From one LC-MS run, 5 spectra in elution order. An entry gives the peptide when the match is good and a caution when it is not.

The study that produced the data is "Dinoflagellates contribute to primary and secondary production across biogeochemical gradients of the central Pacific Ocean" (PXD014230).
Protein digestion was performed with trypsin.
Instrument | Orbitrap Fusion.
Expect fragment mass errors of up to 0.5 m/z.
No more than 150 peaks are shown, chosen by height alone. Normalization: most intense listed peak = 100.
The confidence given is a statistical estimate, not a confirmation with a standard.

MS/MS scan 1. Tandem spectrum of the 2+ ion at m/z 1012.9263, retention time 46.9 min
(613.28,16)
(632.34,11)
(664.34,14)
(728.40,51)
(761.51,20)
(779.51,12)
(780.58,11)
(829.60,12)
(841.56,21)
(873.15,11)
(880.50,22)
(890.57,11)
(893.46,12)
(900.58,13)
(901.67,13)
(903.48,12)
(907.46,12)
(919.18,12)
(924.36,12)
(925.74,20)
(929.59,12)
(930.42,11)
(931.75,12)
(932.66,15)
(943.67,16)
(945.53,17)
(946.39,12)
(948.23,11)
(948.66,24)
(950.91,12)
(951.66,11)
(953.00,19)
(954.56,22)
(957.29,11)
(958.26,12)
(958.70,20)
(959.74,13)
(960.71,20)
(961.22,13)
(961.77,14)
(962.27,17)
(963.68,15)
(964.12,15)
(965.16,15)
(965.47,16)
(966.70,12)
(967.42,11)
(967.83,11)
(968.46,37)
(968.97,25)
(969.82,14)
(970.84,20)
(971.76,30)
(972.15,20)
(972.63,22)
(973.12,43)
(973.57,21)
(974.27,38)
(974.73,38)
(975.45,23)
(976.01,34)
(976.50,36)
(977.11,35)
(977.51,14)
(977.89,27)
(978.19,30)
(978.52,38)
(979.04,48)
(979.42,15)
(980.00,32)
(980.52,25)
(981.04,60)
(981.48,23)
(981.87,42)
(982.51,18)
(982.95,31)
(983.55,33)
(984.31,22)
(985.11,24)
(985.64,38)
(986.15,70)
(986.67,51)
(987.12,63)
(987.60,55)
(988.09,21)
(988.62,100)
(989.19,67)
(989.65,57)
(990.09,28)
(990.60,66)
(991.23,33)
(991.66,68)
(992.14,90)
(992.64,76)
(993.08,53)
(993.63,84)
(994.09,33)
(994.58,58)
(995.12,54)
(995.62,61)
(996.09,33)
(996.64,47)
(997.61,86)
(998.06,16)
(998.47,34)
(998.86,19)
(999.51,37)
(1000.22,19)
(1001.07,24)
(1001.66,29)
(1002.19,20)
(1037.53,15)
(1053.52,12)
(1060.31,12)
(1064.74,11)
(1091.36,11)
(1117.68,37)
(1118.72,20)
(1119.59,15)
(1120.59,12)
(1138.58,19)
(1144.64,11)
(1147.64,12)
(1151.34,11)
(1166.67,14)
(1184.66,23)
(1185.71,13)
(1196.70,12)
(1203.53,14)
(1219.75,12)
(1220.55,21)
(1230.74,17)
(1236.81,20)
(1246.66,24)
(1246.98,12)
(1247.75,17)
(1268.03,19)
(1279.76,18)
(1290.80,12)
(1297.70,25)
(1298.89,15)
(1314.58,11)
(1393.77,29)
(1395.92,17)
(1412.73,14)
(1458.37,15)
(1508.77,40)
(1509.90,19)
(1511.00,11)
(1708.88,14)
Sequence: DGSGSIDFEEFLDM[Oxidation]M[Oxidation]TAK
Reliability: probable
Formula: C85H129N19O34S2 | Mass error: -0.5 ppm | Explained intensity: 13% | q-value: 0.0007 | Measured neutral mass: 2023.838 Da
Fragment ions: 613.28 [y5], 632.34 [b7], 728.40 [y6], 761.51 [b8-H2O], 779.51 [b8], 841.56 [y7], 988.62 [y8], 1037.53 [b10], 1117.68 [y9], 1118.72 [y9 isotope], 1184.66 [b11], 1185.71 [b11 isotope], 1246.66 [y10], 1297.70 [b12], 1298.89 [b12 isotope], 1393.77 [y11], 1412.73 [b13], 1508.77 [y12], 1509.90 [y12 isotope], 1708.88 [y14]

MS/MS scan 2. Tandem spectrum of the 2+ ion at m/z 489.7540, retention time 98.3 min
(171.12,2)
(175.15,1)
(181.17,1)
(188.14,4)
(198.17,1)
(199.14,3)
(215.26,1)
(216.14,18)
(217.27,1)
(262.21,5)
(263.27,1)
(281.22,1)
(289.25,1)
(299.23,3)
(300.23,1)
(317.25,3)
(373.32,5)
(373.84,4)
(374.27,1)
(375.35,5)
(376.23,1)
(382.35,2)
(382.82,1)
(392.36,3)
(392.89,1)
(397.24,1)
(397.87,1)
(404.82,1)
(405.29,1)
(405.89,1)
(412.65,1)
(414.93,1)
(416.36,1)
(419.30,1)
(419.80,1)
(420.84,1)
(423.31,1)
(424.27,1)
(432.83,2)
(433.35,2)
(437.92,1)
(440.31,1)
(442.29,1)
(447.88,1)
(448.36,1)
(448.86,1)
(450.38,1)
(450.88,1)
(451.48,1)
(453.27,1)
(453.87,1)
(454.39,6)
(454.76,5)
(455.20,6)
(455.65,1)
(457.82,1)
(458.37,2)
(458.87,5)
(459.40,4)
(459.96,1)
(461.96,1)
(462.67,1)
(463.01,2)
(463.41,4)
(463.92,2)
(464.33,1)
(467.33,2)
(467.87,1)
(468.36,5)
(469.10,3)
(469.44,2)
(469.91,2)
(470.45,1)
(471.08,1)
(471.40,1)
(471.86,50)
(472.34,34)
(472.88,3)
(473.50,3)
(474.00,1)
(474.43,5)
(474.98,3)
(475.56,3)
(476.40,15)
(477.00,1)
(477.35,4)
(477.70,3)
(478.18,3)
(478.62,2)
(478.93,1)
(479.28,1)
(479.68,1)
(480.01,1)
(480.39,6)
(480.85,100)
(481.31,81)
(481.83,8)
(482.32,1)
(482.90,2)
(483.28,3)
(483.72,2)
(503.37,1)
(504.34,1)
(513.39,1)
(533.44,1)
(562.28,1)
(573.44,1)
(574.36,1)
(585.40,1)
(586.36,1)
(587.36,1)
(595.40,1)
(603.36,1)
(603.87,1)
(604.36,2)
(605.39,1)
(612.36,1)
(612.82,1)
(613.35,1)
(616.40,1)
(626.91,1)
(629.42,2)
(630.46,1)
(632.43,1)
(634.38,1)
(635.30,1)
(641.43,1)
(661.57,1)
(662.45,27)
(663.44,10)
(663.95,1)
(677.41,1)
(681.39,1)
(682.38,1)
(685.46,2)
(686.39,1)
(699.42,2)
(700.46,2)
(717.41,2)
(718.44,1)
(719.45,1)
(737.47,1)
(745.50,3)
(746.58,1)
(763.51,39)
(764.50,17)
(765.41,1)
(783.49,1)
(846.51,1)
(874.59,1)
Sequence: NTTWTLSR
Reliability: confident
Formula: C42H67N13O14 | Mass error: +0.4 ppm | Explained intensity: 42% | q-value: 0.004 | Measured neutral mass: 977.493 Da
Fragment ions: 188.14 [a2], 199.14 [b2-NH3], 216.14 [b2], 262.21 [y2], 299.23 [b3-H2O], 317.25 [b3], 375.35 [y3], 376.23 [y3 isotope], 459.40 [y4-NH3], 476.40 [y4], 480.85 [precursor-H2O++], 662.45 [y5], 663.44 [y5 isotope], 699.42 [b6-H2O], 717.41 [b6], 718.44 [b6 isotope], 745.50 [y6-H2O], 746.58 [y6-H2O isotope], 763.51 [y6], 764.50 [y6 isotope]

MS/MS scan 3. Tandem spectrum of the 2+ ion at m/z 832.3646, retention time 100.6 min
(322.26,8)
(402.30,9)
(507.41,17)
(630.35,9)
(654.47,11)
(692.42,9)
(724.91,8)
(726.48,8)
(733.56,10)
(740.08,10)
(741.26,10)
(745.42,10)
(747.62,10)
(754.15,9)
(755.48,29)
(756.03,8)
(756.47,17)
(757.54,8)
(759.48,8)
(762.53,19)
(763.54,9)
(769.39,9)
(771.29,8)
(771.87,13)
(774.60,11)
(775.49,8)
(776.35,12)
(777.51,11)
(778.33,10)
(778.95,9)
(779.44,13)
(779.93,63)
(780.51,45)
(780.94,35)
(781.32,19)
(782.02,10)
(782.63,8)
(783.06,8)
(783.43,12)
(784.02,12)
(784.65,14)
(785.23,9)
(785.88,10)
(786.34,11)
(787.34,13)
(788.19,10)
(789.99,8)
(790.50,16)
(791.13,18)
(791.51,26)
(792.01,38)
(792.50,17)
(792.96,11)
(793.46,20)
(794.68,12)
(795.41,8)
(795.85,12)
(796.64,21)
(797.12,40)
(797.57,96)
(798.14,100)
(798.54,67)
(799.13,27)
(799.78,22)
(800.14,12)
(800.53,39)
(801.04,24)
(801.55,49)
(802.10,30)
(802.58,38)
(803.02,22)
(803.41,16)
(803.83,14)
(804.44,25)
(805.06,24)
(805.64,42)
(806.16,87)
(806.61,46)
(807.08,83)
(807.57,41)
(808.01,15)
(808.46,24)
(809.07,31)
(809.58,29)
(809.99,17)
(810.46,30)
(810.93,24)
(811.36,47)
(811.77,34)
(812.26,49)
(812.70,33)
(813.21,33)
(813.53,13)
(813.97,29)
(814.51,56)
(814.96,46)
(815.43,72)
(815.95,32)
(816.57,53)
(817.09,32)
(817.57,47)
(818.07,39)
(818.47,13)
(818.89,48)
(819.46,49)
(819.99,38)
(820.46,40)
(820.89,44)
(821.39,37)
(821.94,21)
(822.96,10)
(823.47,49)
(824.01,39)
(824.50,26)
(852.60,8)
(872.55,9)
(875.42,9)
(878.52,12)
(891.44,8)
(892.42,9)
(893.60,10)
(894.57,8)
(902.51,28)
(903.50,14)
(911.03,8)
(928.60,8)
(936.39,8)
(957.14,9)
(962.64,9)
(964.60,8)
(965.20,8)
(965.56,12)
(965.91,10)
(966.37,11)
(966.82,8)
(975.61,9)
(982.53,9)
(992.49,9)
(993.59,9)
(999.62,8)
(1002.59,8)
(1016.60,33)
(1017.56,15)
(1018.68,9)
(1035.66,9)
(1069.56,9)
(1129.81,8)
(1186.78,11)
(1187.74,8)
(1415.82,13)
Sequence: no reliable match
Measured neutral mass: 1662.715 Da

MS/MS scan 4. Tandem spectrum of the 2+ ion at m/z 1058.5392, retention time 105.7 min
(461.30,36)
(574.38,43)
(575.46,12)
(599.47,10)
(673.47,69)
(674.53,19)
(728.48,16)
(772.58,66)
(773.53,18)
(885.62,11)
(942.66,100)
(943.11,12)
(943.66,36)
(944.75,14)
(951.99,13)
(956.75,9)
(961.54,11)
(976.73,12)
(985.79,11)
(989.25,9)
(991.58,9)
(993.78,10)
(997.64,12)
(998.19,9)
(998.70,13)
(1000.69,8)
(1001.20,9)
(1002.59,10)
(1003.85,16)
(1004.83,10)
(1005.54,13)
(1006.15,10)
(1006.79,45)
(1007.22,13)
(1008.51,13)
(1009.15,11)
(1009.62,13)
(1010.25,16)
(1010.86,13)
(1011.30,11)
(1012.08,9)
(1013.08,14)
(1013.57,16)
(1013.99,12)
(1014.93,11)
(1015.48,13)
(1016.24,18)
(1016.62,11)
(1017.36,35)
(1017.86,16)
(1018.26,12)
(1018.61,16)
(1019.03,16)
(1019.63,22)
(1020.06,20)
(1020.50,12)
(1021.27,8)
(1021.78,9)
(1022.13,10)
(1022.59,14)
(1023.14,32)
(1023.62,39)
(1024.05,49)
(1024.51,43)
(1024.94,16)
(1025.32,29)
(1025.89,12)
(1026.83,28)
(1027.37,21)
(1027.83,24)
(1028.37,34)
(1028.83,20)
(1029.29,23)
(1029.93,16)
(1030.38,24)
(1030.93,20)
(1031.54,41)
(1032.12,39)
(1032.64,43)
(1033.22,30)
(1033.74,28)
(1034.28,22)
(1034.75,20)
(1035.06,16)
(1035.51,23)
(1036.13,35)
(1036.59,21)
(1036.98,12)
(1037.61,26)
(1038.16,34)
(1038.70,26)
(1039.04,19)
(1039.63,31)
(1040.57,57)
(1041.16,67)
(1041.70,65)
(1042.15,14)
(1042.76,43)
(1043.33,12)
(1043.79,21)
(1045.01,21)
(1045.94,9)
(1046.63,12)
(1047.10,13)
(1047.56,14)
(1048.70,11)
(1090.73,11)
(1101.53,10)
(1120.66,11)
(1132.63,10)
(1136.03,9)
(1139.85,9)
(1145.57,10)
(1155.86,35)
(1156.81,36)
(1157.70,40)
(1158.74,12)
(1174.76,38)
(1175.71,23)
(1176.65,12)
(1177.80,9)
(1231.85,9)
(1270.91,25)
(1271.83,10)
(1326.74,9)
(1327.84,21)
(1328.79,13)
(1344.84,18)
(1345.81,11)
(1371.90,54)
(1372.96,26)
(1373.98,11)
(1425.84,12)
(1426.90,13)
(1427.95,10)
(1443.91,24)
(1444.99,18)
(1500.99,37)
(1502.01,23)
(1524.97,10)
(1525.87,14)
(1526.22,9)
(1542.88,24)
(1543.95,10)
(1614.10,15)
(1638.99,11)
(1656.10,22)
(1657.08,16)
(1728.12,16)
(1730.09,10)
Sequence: GM[Oxidation]ALNLETDNVGIVVLGNDR
Reliability: confident
Formula: C88H150N26O32S | Mass error: +0.4 ppm | Explained intensity: 30% | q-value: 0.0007 | Measured neutral mass: 2115.064 Da
Fragment ions: 461.30 [y4], 574.38 [y5], 575.46 [y5 isotope], 599.47 [b6-NH3], 673.47 [y6], 674.53 [y6 isotope], 728.48 [b7-NH3], 772.58 [y7], 773.53 [y7 isotope], 885.62 [y8], 942.66 [y9], 956.75 [y18++], 961.54 [b9], 1041.70 [y10], 1155.86 [y11], 1174.76 [b11], 1175.71 [b11 isotope], 1270.91 [y12], 1271.83 [y12 isotope], 1326.74 [b13-H2O], 1344.84 [b13], 1345.81 [b13 isotope], 1371.90 [y13], 1372.96 [y13 isotope], 1425.84 [b14-H2O], 1443.91 [b14], 1444.99 [b14 isotope], 1500.99 [y14], 1502.01 [y14 isotope], 1525.87 [b15-NH3], 1542.88 [b15], 1543.95 [b15 isotope], 1614.10 [y15], 1638.99 [b16-NH3], 1728.12 [y16]

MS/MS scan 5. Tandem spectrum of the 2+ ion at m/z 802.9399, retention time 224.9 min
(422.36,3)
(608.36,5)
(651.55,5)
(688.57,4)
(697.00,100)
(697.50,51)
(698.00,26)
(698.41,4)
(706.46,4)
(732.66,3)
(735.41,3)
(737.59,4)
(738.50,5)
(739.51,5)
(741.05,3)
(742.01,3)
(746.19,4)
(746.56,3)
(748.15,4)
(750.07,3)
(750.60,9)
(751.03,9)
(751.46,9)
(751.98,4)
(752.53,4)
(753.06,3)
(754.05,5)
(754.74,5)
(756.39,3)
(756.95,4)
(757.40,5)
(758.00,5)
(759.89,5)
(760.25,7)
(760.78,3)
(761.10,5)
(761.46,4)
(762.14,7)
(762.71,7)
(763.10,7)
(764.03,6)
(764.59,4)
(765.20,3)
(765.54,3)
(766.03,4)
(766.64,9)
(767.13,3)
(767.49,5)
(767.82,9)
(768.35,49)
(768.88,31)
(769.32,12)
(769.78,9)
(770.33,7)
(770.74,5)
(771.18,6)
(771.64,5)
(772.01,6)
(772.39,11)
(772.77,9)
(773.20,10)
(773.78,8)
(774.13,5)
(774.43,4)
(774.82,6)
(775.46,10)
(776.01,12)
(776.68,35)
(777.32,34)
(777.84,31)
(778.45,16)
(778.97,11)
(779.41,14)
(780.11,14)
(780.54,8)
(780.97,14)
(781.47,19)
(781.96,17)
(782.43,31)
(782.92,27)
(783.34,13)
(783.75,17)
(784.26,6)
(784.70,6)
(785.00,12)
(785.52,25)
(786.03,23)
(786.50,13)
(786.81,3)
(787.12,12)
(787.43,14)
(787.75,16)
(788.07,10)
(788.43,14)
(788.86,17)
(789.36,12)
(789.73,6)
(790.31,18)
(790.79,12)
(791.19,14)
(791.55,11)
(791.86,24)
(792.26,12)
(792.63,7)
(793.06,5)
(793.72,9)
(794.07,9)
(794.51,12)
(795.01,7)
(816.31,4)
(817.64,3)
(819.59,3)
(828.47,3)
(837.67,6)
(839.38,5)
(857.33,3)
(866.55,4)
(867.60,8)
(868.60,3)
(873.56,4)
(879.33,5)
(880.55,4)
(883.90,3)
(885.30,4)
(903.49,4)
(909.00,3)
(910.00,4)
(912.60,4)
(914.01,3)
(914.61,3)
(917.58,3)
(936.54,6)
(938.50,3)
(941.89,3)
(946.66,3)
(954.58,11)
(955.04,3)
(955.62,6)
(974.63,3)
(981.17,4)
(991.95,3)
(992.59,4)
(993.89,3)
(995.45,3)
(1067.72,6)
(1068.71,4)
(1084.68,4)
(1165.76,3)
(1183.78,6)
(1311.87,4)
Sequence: LVPEVLSVC[Carbamidomethyl]SVQFK
Reliability: confident
Formula: C73H121N17O21S | Mass error: +0.5 ppm | Explained intensity: 14% | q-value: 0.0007 | Measured neutral mass: 1603.865 Da
Fragment ions: 608.36 [y5], 651.55 [b6], 697.00 [y12++], 738.50 [b7], 768.35 [y6], 794.07 [precursor-H2O++], 819.59 [b8-H2O], 954.58 [y8], 1084.68 [b10], 1183.78 [b11]